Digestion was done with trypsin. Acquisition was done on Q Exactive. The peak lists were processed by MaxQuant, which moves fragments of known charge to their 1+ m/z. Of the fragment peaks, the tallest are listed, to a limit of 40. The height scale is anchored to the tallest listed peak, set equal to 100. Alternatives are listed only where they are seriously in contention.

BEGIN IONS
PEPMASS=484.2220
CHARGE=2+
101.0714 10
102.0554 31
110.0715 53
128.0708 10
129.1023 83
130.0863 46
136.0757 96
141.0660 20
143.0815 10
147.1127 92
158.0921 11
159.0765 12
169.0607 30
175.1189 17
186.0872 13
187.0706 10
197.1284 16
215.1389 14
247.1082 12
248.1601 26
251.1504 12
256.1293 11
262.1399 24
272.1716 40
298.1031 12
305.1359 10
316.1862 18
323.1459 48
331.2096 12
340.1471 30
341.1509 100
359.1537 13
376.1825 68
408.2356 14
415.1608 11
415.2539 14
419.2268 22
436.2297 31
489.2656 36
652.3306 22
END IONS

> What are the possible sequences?
EGEYINDK
Reliability: secure, 99%

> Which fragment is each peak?
a1+ (102.0554), y1-H2O+ (129.1023), y1-NH3+ (130.0863), imm Y (136.0757), y1+ (147.1127), a2+ (159.0765), b2-H2O+ (169.0607), b2+ (187.0706), y2+ (262.1399), b3-H2O+ (298.1031), y3-NH3+ (359.1537), y3+ (376.1825), y4+ (489.2656), y5+ (652.3306)

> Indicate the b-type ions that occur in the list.
b2.